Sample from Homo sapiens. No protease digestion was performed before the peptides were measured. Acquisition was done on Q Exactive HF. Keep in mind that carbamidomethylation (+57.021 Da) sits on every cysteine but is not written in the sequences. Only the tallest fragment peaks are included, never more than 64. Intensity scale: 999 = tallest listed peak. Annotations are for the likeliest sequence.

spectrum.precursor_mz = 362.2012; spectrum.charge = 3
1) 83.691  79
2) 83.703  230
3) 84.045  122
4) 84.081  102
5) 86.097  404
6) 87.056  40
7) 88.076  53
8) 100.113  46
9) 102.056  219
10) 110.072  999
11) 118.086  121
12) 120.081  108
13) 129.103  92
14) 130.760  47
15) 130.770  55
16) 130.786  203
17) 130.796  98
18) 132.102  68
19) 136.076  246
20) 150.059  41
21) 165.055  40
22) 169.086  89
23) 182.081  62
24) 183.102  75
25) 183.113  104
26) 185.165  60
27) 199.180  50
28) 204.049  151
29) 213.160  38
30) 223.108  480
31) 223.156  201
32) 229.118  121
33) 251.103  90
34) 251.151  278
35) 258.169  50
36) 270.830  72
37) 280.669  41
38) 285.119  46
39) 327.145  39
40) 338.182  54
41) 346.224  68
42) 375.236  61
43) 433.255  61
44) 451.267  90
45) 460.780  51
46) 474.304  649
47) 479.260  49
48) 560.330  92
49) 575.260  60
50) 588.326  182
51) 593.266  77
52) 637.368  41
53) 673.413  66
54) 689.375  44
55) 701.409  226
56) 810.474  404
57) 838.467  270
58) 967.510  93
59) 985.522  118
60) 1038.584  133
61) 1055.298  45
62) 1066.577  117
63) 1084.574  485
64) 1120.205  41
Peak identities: 118.086 -> y1 | 251.151 -> b2 | 451.267 -> b4 | 588.326 -> b5 | 701.409 -> b6 | 838.467 -> b7 | 967.510 -> b8 | 229.118 -> y2-H2O | 479.260 -> y4-H2O | 346.224 -> b3-H2O | 433.255 -> b4-H2O | 223.156 -> a2 | 560.330 -> a5 | 673.413 -> a6 | 810.474 -> a7 | 338.182 -> LSH internal | 84.045 -> immonium E-H2O | 86.097 -> immonium L/I | 102.056 -> immonium E | 110.072 -> immonium H
Call: HILSHLHEV [firm]
Modifications: none; Monoisotopic mass: 1083.5825 Da; Precursor error: -0.7 ppm; Explained intensity: 46%; Cleavages seen: 6 of 8; Protein match: Carbonic anhydrase 14 (CA14, Q9ULX7); Protein's organism: Homo sapiens; Residues whose order the peaks leave open: H1-I2, L3-S4